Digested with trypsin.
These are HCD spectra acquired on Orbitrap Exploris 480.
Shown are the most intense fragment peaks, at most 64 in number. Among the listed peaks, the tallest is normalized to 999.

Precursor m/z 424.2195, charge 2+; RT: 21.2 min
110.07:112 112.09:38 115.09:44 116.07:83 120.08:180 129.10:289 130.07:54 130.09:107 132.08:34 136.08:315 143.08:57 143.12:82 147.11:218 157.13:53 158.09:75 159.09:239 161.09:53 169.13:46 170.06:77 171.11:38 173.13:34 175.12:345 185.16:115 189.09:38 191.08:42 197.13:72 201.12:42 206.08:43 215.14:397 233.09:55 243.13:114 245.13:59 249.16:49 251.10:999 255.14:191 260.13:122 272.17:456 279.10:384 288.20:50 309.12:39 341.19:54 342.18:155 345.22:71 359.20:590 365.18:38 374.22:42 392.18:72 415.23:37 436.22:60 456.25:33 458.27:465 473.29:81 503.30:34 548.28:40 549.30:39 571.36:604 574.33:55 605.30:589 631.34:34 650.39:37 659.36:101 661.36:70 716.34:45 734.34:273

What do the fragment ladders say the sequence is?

Precursor m/z 424.2195 at 2+ works out to 846.424 Da neutral mass.

y ions read from the C-terminal end; the starting point is water plus a proton (19.018):
y1 175.12: +156.10 = R
y2 272.17: +97.05 = P
y4 548.28: +276.11 = tentatively E + F, order unknown
y5 605.30: +57.02 = G
y6 734.34: +129.04 = E
Subtract the last y ion from the whole peptide (MH+): 113.09 = L/I

Result: LEG(276.11 Da)PR, incomplete where a mass is shown. Read L as L or I.

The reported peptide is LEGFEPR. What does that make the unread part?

FE weighs 276.111, for the gap of 276.11.
The peptide's calculated mass is 846.424 Da.

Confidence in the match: 98%
Marked peaks: y5 (605.30), y2 (272.17), a2 (215.14), y1 (175.12), y6 (734.34), y2-NH3 (255.14), imm(F) (120.08), b2 (243.13), y1-NH3 (158.09), y6-H2O (716.34), y4 (548.28), imm(R-NH3) (112.09)